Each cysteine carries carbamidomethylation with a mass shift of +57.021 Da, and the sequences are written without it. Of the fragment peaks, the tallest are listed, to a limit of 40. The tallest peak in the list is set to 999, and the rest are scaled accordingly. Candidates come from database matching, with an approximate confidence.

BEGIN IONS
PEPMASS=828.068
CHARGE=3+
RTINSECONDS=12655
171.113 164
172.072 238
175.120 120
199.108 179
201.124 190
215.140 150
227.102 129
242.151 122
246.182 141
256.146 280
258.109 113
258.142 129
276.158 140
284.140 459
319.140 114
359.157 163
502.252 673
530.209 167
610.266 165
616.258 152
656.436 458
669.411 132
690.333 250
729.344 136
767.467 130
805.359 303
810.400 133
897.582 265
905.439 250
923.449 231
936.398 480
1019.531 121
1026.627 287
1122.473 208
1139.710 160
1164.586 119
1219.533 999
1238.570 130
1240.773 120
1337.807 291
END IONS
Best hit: LSLGTGSSYGLQVPWMDSTPEEK
How sure: 90%
Also possible: none in contention
Formula: C109H168N26O38S
Intensity explained: 61%
Organism: Homo sapiens
Precursor neutral mass: 2481.182 Da
Order taken from the database: L1-S2, L3-G10, L11-Q12, S18-T19, P20-E21, E22-K23
Peak assignments:
- y2, 276.158
- y4, 502.252
- y6, 690.333
- y7, 805.359
- y8, 936.398
- y9, 1122.473
- y10, 1219.533
- y10²⁺, 610.266
- b2, 201.124
- b10, 923.449
- b12, 1164.586
- y2-H2O, 258.142
- b10-H2O, 905.439
- internal-LG, 171.113
- internal-TP, 199.108
- internal-PE, 227.102
- internal-LQ, 242.151
- internal-PW-CO, 256.146
- internal-PW, 284.140
- internal-PWMD, 530.209
Likely co-fragmented peptide: GNFPTLELQPSLIVK, 2+, precursor 828.47. Ions: b2 172.072, y2 246.182, b3 319.140, y6 656.436, y8 897.582, y9 1026.627, y10 1139.710, y12 1337.807

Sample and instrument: The biological material was derived from Homo sapiens. Sample conditions: material: cell line; strain: CAOV3. The proteins had been digested by trypsin. Precursor fragmentation: HCD.